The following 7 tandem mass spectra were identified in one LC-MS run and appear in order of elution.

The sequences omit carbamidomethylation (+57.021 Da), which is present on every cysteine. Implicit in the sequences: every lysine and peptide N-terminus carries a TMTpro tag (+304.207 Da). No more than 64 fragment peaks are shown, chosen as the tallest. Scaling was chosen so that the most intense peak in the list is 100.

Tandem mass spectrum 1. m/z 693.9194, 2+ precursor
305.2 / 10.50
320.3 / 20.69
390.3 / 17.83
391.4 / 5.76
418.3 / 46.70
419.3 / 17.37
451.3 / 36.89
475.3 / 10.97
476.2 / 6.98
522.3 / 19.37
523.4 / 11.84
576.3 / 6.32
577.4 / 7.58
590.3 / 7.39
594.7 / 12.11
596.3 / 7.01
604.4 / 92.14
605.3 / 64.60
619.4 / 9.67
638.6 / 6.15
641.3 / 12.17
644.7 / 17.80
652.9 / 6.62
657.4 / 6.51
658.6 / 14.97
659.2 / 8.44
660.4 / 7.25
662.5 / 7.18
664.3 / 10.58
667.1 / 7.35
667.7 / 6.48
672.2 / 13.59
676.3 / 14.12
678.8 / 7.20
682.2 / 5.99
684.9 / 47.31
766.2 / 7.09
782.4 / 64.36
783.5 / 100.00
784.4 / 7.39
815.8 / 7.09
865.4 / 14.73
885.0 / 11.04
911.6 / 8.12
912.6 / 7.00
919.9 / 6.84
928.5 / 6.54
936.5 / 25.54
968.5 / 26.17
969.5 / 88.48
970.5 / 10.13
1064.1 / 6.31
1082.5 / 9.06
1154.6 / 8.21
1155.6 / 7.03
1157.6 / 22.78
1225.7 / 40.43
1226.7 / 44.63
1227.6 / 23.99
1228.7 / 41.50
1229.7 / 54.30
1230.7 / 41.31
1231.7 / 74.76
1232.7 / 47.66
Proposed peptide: IGEPYAK picked at isotope +1
How sure: 90%
Bond coverage: 5 of 6 | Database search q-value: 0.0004
Labelled peaks:
b3	604.4
y4	782.4
b1	418.3
y1	451.3
y6	968.5
y2	522.3
a1	390.3
b1 iso1	419.3
b2	475.3
y5	911.6
a3	576.3

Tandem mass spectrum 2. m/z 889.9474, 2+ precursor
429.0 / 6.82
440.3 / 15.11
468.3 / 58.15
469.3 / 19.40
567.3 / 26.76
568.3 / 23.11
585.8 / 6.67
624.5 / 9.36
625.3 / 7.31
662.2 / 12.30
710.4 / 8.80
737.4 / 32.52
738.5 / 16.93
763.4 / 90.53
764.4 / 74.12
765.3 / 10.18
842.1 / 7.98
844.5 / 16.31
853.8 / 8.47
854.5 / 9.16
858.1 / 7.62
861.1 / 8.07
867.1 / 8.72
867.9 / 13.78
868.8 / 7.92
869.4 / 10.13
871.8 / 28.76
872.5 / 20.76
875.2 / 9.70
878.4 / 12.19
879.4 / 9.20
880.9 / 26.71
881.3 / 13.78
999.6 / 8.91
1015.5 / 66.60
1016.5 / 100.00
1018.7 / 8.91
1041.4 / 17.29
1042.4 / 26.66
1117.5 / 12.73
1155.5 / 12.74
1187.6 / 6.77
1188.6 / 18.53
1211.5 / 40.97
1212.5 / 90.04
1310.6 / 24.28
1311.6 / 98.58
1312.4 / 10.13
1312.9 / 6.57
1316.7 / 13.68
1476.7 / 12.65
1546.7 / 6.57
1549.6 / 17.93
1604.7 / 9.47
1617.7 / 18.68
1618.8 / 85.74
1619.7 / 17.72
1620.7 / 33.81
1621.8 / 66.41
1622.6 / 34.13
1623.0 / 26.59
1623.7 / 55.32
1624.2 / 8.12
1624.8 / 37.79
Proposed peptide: YVGLYDTAQCQR picked at isotope +1
How sure: 85%
Also possible: YVGLYDTAQ(+0.98)CQR (confidence 10%)
The 1 Da shift has two readings: isotope or deamidation.
Bond coverage: 8 of 11 | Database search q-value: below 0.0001 | Protein: Putative transferase (KY5_0157c, A0A291Q0Z8) | Location: 274-285 | Species: Streptomyces formicae
Labelled peaks (first sequence):
y6	763.4
b6	1015.5
b1	468.3
y10	1211.5
b4	737.4
b2	567.3
y11	1310.6
a5	872.5
b1 iso1	469.3
y8	1041.4
b4 iso1	738.5
a1	440.3
y5	662.2
y7	878.4
b3	624.5
b8	1187.6

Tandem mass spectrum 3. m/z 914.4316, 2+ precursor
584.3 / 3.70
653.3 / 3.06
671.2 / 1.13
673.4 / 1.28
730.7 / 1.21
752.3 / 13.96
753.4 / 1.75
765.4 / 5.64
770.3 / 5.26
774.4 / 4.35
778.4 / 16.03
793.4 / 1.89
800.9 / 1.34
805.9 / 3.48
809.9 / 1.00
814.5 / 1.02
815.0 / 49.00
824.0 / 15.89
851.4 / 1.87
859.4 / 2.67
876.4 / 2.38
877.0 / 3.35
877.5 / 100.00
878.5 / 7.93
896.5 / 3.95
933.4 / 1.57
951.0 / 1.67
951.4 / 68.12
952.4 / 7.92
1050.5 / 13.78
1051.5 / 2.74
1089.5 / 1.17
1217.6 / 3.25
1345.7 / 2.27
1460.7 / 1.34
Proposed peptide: DN(+0.98)GSVVPDQQDSVY
How sure: 85%
Bond coverage: 5 of 13 | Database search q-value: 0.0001 | Protein: phosphoserine phosphatase (KY5_1404c, A0A291Q491) | Location: 424-437 | Species: Streptomyces formicae
Labelled peaks:
b6	877.5
y8	951.4
b5	778.4
y9	1050.5
b6 iso1	878.5
y8 iso1	952.4
b9	1217.6
y9 iso1	1051.5
b6-H2O	859.4
b10	1345.7
y8-H2O	933.4
b11	1460.7

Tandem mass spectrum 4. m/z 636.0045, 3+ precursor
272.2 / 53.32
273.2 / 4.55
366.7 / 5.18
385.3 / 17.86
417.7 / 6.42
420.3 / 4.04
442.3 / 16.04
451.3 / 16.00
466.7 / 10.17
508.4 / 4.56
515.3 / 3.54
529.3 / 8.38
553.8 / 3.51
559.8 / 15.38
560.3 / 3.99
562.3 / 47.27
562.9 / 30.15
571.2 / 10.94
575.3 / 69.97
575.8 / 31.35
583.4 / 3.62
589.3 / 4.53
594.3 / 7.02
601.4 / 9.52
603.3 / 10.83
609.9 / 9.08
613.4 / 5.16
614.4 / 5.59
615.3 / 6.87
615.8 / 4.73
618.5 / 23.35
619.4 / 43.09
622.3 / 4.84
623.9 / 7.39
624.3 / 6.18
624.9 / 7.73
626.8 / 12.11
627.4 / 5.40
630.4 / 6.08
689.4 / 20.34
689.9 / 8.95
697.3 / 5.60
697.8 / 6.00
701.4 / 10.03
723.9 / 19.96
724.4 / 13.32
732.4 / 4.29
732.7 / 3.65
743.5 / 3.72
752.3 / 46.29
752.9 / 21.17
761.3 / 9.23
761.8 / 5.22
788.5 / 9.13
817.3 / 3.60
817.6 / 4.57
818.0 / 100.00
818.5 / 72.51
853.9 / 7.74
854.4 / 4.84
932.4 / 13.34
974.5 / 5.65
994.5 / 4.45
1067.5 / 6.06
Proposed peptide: GAEAVAEWSATSGLPR
How sure: 99%
Bond coverage: 9 of 15 | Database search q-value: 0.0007 | Protein: DUF309 domain-containing protein (KY5_7312c, A0A291QKH8) | Location: 70-85 | Species: Streptomyces formicae
Labelled peaks:
b14++	818.0
y2	272.2
b3	562.3
b13-H2O++	752.3
b11++	689.4
b12-H2O++	723.9
y3	385.3
y4	442.3
b8++	559.8
b7	932.4
b9++	603.3
y7	701.4
b13++	761.3
y8	788.5
y5	529.3
b9-H2O++	594.3
b4-H2O	615.3
y9	974.5
y6-NH3	613.4
b5	732.4

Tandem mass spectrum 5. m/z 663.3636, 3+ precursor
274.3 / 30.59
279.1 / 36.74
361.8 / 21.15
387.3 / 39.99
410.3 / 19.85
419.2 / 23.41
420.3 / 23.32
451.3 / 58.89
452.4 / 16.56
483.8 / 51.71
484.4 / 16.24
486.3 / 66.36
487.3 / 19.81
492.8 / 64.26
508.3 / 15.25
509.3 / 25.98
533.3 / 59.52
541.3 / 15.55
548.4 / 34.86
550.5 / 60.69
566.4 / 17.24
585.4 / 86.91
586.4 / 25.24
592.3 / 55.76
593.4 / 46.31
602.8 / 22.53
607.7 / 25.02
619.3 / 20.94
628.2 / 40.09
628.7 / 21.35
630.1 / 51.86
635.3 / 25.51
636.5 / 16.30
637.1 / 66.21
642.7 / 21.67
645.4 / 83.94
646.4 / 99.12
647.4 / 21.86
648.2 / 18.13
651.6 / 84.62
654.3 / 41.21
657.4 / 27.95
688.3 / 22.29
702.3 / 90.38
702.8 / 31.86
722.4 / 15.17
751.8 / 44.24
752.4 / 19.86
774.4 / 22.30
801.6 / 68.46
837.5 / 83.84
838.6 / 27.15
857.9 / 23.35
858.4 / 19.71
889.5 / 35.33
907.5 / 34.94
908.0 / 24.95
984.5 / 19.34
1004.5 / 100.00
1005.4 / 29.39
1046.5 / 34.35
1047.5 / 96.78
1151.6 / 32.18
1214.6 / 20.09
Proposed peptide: DLLQDDFN(+0.98)HVVLVR
How sure: 99%
Bond coverage: 12 of 13 | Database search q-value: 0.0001 | Protein: NADH-ubiquinone oxidoreductase chain L (KY5_4718, A0A291QDZ7) | Location: 559-572 | Species: Streptomyces formicae
Labelled peaks:
b6	1004.5
b3	646.4
b9++	702.3
y5	585.4
y7	837.5
b11++	801.6
y4	486.3
y8++	492.8
y9++	550.5
b2	533.3
b10++	751.8
y3	387.3
b5	889.5
b13++	907.5
b7	1151.6
y2	274.3
b6 iso1	1005.4
prec-H2O+++	657.4
y7 iso1	838.6
y5 iso1	586.4
y10++	607.7
y7++	419.2
b12++	857.9
b4	774.4
b3 iso1	647.4
y10	1214.6
y4 iso1	487.3
y8	984.5
y9-H2O++	541.3
y6	722.4

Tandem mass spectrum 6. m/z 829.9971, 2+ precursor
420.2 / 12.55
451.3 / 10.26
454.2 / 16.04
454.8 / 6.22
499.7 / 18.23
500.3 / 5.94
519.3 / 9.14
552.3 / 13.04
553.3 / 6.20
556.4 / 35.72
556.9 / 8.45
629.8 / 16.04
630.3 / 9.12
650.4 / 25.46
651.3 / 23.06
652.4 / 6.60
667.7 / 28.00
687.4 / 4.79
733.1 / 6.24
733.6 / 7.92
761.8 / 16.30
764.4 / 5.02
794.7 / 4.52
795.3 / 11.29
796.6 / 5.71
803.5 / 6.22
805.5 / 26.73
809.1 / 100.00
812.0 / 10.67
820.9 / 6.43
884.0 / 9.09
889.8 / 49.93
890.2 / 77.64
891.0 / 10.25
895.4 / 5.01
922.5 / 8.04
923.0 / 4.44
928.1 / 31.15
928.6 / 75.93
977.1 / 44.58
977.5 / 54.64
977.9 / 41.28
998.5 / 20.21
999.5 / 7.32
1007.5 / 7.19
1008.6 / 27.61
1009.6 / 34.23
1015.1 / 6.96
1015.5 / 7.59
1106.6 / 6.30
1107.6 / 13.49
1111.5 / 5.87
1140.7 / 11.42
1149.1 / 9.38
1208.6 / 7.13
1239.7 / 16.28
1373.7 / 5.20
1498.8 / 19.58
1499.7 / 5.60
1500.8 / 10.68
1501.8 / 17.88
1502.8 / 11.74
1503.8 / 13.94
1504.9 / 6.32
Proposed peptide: DVMPFLVTK picked at isotope +1
How sure: 90%
Bond coverage: 7 of 8 | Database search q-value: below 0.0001 | Protein: Fumarate reductase iron-sulfur subunit (KY5_4958c, A0A291QEN2) | Location: 136-144 | Species: Streptomyces formicae
Labelled peaks:
y6	1008.6
b3	650.4
y2	552.3
b1	420.2
y1	451.3
b2	519.3
b6	1007.5
b7	1106.6
y2 iso1	553.3
y4	764.4

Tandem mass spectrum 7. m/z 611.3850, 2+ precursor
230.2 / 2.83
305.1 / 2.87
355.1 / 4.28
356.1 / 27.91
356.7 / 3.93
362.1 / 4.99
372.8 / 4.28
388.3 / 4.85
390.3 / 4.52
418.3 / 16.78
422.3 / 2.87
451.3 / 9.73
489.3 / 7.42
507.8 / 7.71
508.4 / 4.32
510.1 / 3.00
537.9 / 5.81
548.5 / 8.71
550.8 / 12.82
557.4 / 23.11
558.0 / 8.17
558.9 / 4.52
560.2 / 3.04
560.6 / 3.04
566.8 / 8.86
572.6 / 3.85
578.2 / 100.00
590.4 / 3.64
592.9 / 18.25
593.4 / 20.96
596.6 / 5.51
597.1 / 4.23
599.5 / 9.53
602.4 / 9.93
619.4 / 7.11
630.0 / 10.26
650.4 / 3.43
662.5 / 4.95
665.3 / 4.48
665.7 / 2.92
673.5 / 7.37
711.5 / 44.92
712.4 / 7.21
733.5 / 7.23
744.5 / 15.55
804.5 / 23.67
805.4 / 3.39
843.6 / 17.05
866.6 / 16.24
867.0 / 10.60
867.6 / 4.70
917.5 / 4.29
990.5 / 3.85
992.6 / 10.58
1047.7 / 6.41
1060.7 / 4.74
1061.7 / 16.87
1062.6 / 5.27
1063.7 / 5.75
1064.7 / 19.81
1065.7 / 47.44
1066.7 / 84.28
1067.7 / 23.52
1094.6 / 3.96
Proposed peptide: LAALAVFGR
How sure: 90%
Bond coverage: 8 of 8 | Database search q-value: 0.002 | Protein: Quinone oxidoreductase (KY5_4594c, A0A291QDC8) | Location: 222-230 | Species: Streptomyces formicae
Labelled peaks:
y8	804.5
b6	843.6
b1	418.3
b5	744.5
prec-H2O++	602.4
b2	489.3
b4	673.5
y7	733.5
b8	1047.7
y3-NH3	362.1
y6	662.5
a1	390.3
b7	990.5
y8 iso1	805.4

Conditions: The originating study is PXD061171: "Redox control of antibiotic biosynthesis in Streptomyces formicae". Species sampled: Streptomyces formicae. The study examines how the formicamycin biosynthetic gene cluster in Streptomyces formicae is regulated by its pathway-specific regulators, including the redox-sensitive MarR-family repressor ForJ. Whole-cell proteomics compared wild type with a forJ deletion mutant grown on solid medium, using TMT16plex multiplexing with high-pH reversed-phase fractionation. Experimental condition: material: whole-cell biomass; medium: SFM agar; time: 5 days growth. enzyme=trypsin. Fragment spectra were generated by CID and measured on Orbitrap Eclipse. MS2 resolution: low (0.5 m/z tolerance).